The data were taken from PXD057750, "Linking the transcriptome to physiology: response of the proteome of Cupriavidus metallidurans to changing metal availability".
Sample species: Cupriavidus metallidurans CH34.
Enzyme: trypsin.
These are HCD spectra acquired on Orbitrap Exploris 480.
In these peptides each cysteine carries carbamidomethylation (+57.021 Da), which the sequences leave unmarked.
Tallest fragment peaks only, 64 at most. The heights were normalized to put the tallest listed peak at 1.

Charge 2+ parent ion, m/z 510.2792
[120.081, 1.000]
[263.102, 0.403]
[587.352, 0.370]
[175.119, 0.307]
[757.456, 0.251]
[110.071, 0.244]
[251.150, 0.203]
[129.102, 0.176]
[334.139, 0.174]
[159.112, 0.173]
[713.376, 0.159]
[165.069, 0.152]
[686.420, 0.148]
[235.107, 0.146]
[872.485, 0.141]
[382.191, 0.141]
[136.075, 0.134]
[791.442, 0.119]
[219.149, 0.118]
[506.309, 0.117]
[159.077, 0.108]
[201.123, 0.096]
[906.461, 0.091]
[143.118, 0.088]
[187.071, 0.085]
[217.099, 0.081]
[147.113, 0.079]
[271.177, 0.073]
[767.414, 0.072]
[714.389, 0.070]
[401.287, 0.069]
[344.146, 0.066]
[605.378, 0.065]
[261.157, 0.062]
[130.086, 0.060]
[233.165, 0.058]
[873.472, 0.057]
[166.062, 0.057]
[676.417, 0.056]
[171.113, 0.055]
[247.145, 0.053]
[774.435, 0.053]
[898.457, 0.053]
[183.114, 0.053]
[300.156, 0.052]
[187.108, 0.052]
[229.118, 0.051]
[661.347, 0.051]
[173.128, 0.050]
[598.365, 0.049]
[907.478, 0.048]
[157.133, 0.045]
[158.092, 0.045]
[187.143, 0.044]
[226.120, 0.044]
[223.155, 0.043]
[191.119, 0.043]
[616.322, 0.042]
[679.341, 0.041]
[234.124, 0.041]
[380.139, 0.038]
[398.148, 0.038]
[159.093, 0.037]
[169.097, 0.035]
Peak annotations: 175.119 is y1, 401.287 is y3, 587.352 is y5, 686.420 is y6, 757.456 is y7, 872.485 is y8, 263.102 is b2, 334.139 is b3, 158.092 is y1-NH3, 271.177 is y2-NH3, 235.107 is a2, 143.118 is int AV-CO, 159.077 is int DA-CO, 171.113 is int AV, 187.071 is int DA, 300.156 is int GEL, 120.081 is immonium F
Call: FDAVGELIR
Confidence: secure, 99%
Mods: none; Calculated monoisotopic mass: 1018.5447 Da; Error: -0.9 ppm; Cleavages seen: 6 of 8; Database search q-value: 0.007; From protein: Putative pre-16S rRNA nuclease (Rmet_2742, Q1LJR1); Residues: 56-64; Species: Cupriavidus metallidurans; Neutral mass: 1018.544 Da; Order not shown by the fragments: G5-E6